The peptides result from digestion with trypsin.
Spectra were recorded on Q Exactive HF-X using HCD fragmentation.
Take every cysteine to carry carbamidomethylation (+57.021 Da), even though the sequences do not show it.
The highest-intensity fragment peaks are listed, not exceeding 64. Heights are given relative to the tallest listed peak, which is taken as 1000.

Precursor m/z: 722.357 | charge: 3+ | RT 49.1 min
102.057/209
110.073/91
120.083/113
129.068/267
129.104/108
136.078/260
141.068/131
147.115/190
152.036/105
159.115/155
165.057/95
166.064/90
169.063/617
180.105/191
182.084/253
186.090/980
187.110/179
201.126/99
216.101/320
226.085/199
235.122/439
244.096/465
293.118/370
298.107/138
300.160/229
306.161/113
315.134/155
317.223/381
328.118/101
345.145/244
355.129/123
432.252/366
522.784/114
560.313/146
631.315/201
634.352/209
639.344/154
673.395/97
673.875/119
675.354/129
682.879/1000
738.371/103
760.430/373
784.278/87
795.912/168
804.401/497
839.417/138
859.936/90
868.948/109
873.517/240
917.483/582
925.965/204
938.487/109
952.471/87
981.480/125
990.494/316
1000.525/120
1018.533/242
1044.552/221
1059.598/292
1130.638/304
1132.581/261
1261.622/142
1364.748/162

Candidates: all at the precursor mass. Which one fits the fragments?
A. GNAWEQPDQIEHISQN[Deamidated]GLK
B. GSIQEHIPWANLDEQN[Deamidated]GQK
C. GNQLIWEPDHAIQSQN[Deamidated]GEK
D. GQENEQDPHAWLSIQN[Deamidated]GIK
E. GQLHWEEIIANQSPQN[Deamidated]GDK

Candidate D: GQENEQDPHAWLSIQN[Deamidated]GIK. b and y ions matched: 7 for A, 1 for B, 2 for C, 18 for D and 3 for E.

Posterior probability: 0.99
Peaks accounted for:
102.057: immonium E
110.073: immonium H
129.104: y1-H2O
147.115: y1
159.115: y3^2
169.063: b2-NH3
186.090: b2
201.126: internal LS
216.101: internal EN-CO
226.085: internal EN-H2O
235.122: internal PH
244.096: internal EN
298.107: b3-NH3
306.161: internal PHA
315.134: b3
317.223: y3
432.252: y4
560.313: y5
634.352: y11^2
673.395: y6
673.875: y12-H2O^2
682.879: y12^2
760.430: y7
784.278: b7-NH3
795.912: y14-NH3^2
859.936: y15-H2O^2
868.948: y15^2
873.517: y8
925.965: y16^2
981.480: y17-H2O^2
990.494: y17^2
1059.598: y9
1130.638: y10
1364.748: y12